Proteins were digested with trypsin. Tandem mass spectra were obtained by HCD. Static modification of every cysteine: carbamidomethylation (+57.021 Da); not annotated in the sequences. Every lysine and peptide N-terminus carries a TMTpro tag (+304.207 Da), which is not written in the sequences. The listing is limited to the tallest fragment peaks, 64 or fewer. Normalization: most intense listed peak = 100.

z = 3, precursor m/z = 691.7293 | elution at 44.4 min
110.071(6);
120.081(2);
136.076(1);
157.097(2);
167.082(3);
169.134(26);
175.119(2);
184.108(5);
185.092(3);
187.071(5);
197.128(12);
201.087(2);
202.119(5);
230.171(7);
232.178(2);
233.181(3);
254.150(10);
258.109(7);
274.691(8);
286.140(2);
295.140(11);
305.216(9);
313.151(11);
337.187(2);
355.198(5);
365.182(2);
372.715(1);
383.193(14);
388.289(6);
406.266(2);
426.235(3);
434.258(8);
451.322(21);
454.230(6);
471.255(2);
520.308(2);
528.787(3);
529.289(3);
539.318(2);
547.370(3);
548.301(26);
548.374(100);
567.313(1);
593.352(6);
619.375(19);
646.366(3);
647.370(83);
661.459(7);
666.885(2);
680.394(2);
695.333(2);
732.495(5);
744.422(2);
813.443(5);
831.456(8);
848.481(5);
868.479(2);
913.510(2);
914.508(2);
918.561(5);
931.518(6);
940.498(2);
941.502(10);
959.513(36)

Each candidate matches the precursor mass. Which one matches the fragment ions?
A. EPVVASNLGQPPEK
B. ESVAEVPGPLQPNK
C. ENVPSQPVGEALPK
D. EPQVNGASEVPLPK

The answer is C. Counting the matched b and y ions gives 2 for A, 2 for B, 12 for C and 5 for D.

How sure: 90%
Peak assignments: 157.097: VG internal, 167.082: PS-H2O internal, 169.134: VP-CO internal, 185.092: PS internal, 187.071: GE internal, 197.128: VP internal, 201.087: EA internal, 254.150: PVG internal, 258.109: GEA internal, 274.691: y2++, 286.140: VGE internal, 295.140: PSQ-H2O internal, 305.216: tag ion, 313.151: PSQ internal, 383.193: PVGE internal, 406.266: a1, 434.258: b1, 451.322: y1, 454.230: PVGEA internal, 520.308: a2, 548.301: b2, 548.374: y2, 567.313: PVGEAL internal, 619.375: a3, 647.370: b3, 661.459: y3, 732.495: y4, 744.422: b4, 813.443: b5-H2O, 831.456: b5, 918.561: y6, 931.518: a6, 941.502: b6-H2O, 959.513: b6